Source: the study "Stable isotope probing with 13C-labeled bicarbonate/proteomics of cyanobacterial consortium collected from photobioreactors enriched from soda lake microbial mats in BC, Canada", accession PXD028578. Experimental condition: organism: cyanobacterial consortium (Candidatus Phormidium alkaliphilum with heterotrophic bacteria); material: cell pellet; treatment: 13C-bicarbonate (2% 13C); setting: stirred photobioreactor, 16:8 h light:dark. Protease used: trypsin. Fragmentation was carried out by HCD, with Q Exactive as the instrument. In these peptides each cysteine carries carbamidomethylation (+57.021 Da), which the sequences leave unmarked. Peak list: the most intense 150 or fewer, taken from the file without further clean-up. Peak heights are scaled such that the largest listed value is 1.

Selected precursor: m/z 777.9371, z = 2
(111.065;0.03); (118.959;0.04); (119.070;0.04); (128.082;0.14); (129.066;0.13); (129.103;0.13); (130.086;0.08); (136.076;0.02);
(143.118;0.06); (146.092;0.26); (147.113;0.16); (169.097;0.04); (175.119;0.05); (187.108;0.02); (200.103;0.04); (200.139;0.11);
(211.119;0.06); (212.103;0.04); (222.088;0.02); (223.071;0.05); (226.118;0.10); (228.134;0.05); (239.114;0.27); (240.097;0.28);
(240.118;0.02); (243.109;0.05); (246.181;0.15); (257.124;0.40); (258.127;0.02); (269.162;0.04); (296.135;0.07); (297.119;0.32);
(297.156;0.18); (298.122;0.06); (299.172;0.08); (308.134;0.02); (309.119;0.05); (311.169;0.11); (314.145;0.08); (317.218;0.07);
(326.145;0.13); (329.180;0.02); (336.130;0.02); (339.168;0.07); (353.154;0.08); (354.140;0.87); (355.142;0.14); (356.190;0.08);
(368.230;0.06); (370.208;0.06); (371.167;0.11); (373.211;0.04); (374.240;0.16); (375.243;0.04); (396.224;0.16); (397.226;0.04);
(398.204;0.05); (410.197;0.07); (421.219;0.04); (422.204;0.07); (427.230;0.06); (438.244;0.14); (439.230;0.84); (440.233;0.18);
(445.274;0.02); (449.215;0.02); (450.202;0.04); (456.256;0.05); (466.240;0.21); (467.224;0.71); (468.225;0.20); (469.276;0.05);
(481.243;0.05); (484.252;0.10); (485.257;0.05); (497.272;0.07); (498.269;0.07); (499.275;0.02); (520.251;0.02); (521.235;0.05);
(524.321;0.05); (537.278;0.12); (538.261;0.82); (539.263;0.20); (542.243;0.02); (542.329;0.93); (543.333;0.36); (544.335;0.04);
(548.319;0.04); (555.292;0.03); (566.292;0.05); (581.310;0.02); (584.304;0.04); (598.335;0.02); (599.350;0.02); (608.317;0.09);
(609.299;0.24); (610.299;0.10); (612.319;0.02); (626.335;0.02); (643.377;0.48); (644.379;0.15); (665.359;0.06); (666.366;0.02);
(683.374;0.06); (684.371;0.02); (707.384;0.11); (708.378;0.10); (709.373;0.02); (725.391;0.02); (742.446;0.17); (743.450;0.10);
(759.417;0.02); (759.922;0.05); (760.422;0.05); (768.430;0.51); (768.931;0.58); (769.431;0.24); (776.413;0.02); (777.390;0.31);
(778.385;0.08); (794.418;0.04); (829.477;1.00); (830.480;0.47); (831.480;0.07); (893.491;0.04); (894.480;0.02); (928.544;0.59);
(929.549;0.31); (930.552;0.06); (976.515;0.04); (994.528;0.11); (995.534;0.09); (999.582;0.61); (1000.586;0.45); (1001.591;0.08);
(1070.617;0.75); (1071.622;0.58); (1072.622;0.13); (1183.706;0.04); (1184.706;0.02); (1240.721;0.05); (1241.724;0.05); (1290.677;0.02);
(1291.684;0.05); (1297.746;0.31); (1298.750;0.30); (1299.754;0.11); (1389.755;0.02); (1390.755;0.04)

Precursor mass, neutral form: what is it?
1553.860 Da, calculated as (m/z − 1.00728) × 2.

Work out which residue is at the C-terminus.
It is lysine (K).

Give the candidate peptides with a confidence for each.
1. EQGGIAAVSVTPAGAVK - 0.90

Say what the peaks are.
829.477 = y9 | 542.329 = y6 | 354.140 = b4-H2O | 538.261 = b6-H2O | 1070.617 = y12 | 467.224 = b5-H2O | 999.582 = y11 | 928.544 = y10 | 1071.622 = y12 13C | 643.377 = y7 | 830.480 = y9 13C | 1000.586 = y11 13C | 543.333 = y6 13C | 297.119 = b3-H2O | 1297.746 = y15 | 929.549 = y10 13C | 1298.750 = y15 13C | 240.097 = b2-H2O | 609.299 = b7-H2O | 468.225 = b5-H2O 13C | 539.263 = b6-H2O 13C | 297.156 = int(PAGA) | 742.446 = y8 | 374.240 = y4 | 396.224 = int(PAGAV) | 147.113 = y1 | 246.181 = y2 | 644.379 = y7 13C | 355.142 = b4-H2O 13C | 129.103 = y1-H2O | 1072.622 = y12 13C2 | 129.066 = int(AG) | 1299.754 = y15 13C2 | 610.299 = b7-H2O 13C | 226.118 = int(PAG) | 743.450 = y8 13C | 299.172 = int(GGIA) | 1001.591 = y11 13C2 | 130.086 = y1-NH3 | 356.190 = int(QGGI) | 317.218 = y3 | 831.480 = y9 13C2 | 930.552 = y10 13C2 | 298.122 = b3-H2O 13C | 243.109 = int(QGG) | 1240.721 = y14 | 1241.724 = y14 13C | 228.134 = int(GGI) | 1183.706 = y13 | 544.335 = y6 13C2 | 169.097 = int(PA) | 375.243 = y4 13C | 200.103 = int(AGA) | 397.226 = int(PAGAV) 13C | 445.274 = y5 | 187.108 = int(VS) | 1184.706 = y13 13C | 329.180 = int(AAVS)

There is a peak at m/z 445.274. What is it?
Ion: y5. m/z: 445.274. Corresponds to the last 5 residues (AGAVK), charge 1+.

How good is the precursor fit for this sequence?
Calc. m/z 777.9279, error +11.8 ppm.